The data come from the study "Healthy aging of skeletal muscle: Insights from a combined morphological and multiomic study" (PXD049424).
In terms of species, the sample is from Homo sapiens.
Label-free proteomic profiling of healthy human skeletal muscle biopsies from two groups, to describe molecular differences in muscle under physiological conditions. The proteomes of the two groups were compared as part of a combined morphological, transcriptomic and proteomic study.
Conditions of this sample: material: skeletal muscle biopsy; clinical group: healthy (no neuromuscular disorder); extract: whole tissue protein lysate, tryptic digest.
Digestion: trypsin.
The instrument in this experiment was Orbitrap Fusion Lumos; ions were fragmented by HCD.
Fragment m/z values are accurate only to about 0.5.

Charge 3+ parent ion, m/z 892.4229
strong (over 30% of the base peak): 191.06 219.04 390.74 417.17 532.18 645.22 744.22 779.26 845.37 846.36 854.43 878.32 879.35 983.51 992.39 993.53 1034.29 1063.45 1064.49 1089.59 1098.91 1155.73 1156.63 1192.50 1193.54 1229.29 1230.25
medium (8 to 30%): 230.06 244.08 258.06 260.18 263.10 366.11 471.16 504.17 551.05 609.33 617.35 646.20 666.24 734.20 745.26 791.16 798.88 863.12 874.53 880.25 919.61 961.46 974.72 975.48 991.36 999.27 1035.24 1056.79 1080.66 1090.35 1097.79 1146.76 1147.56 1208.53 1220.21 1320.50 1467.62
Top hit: SMFDQTQIQEFKEAFTVIDQNR (confidence 90%)
Molecular formula: C117H179N31O39S; Precursor mass error: -8.5 ppm; Share of listed intensity explained: 55%; Bonds covered: 18 of 21; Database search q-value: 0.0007; Protein match: Myosin regulatory light chain 11 (MYL11, Q96A32); Residues: 20-41; Organism: Homo sapiens; Observed mass: 2674.247 Da; Residues whose order the peaks leave open: S1-M2, Q20-R22
Annotated peaks:
417.17: y3
532.18: y4
645.22: y5
744.22: y6
845.37: y7
992.39: y8
1063.45: y9
1192.50: y10
1320.50: y11
1467.62: y12
734.20: y12++
798.88: y13++
863.12: y14++
919.61: y15++
983.51: y16++
1034.29: y17++
1097.79: y18++
1155.73: y19++
1229.29: y20++
219.04: b2
366.11: b3
1208.53: b10
1220.21: y20-H2O++
191.06: a2
646.20: y5 isotope
745.26: y6 isotope
846.36: y7 isotope
993.53: y8 isotope
1193.54: y10 isotope